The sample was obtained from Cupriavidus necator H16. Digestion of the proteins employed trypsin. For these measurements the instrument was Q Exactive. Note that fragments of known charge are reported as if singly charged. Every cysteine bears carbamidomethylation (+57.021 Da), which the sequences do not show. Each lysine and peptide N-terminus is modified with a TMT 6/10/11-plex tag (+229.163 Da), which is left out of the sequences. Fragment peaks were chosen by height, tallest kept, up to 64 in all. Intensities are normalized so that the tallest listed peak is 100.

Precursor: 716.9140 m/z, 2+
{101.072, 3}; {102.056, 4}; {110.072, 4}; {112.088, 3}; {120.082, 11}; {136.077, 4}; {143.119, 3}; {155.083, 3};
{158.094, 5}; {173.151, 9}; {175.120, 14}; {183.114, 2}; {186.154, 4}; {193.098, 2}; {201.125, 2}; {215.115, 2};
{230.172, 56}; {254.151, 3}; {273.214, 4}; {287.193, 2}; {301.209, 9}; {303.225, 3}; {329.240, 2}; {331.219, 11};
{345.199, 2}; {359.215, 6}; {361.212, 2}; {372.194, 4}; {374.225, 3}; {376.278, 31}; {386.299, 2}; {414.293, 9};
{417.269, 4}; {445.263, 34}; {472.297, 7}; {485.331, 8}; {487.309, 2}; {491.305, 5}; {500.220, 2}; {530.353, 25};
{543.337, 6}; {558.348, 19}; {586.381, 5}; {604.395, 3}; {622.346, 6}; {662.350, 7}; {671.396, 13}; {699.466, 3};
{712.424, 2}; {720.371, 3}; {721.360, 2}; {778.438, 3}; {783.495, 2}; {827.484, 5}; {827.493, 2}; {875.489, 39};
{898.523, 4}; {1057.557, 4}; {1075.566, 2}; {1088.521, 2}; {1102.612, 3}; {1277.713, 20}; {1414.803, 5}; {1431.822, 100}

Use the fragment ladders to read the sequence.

Since the precursor at m/z 716.9140 has charge 2+, its neutral mass is 1431.813 Da.

y series from the C-terminal end, starting value H2O + H+ (19.018):
y1 376.278: +357.260 = K(+229.16)
y2 491.305: +115.027 = D
y3 622.346: +131.041 = M
y 778.438: +156.092 = a gap that could be R, or G + V
y 875.489: +97.051 = P
y 1102.612: +227.123 = a gap that could be A + R, or L/I + N, or Q + V
MH+ minus the last y ion: 330.21 = T with the terminal +229.16

Starting from a proton (1.007), the b series reads from the N-terminus:
b1 331.219: +330.212 = T with the terminal +229.16
b2 445.263: +114.044 = N
b3 558.348: +113.085 = L/I
b5 712.424: +154.076 = a gap that could be G + P
b 1057.557: +345.133 = a stretch that the mass alone does not identify
Spacing between the final b ion and MH+ minus water: 357.25 = K(+229.16)

From b 712.424, y 778.438 and the neutral mass: 57.03 = G
From b 712.424, y 622.346 and the neutral mass: 99.06 = V

The spectrum matches TNIPGVMDK, whose calculated mass is 1431.816 Da. Note that the steps do not separate L from I.

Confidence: 99%
Assignments:
intact tag: 230.172
PGV internal: 254.151
a1: 303.225
b1: 331.219
y4^2: 361.212
y1: 376.278
a2: 417.269
b2: 445.263
y2: 491.305
PGVMD internal: 500.220
a3: 530.353
b3: 558.348
y3: 622.346
b5: 712.424
y5: 778.438
y6: 875.489
b8: 1057.557
y8: 1102.612